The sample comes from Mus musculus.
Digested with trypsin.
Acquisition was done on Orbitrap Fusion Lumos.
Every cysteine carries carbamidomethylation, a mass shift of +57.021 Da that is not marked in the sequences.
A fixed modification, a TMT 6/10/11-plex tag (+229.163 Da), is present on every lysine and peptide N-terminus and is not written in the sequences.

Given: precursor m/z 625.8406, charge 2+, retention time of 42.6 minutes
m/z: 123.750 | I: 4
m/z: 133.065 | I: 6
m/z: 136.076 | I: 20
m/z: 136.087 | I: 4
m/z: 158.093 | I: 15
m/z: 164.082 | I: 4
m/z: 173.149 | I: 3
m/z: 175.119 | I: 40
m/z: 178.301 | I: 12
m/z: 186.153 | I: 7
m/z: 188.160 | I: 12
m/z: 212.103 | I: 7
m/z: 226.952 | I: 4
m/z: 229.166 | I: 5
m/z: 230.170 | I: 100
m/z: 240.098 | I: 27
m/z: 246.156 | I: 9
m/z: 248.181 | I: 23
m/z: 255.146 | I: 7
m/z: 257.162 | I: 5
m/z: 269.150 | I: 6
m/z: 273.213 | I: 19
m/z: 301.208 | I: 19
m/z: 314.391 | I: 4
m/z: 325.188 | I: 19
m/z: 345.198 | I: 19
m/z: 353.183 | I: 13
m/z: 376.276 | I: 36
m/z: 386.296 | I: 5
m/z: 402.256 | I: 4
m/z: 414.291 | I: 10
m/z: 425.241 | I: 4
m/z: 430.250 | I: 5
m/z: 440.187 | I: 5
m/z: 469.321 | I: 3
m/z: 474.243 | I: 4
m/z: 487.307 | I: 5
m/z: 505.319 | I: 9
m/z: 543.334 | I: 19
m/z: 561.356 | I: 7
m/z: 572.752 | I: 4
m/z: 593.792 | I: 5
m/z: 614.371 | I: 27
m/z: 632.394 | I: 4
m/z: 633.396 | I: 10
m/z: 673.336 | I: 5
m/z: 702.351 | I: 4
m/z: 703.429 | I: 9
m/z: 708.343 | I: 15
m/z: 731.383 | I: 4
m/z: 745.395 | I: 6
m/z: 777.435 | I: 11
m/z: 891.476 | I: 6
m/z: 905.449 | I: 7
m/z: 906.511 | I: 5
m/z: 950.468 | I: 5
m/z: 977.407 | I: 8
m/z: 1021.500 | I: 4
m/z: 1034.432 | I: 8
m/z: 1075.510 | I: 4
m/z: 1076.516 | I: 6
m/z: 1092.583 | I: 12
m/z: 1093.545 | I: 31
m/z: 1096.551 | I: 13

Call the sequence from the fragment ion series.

Charge 2+ and m/z 625.8406 put the neutral mass of the precursor at 1249.667 Da.

From the C-terminus, the y series, with water plus one proton (19.018) as its origin:
y1 175.119: +156.101 = R
y 474.243: +299.124 = an open gap
y 708.343: +234.100 = a gap (could be A + Y, or F + S, or H + P, in either order)
y 950.468: +242.125 = a gap (could be E + L/I, in either order)
Step from the last y ion to MH+: 300.21 = A with the terminal +229.16

b series | from N-terminus | start H+ (1.007):
b1 301.208: +300.201 = A with the terminal +229.16
b2 414.291: +113.083 = L/I
b3 543.334: +129.043 = E
b4 614.371: +71.037 = A
b5 777.435: +163.064 = Y
b6 891.476: +114.041 = N
Beyond the last b ion, up to the whole peptide (MH+, less water): 341.19 = an open gap

The complement of y 175.119 lies 185.09 from b 891.476: a gap (could be A + N, or G + Q, in either order)

Reading, N- to C-terminus: ALEAYN<gap 185.09>R (unresolved stretches are given as masses). Read L as L or I.

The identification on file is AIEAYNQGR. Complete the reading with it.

QG accounts for the 185.09 gap (calc. 185.080).
Its calculated mass is 1249.662 Da, and the precursor gives 1249.667.

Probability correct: 99%
Assignments: 230.17 whole tag; 175.12 y(1); 614.37 b(4); 136.08 imm(Y); 301.21 b(1); 543.33 b(3); 273.21 a(1); 158.09 y(1)-NH3; 708.34 y(6); 777.44 b(5); 414.29 b(2); 891.48 b(6); 386.30 a(2); 950.47 y(8); 474.24 y(4)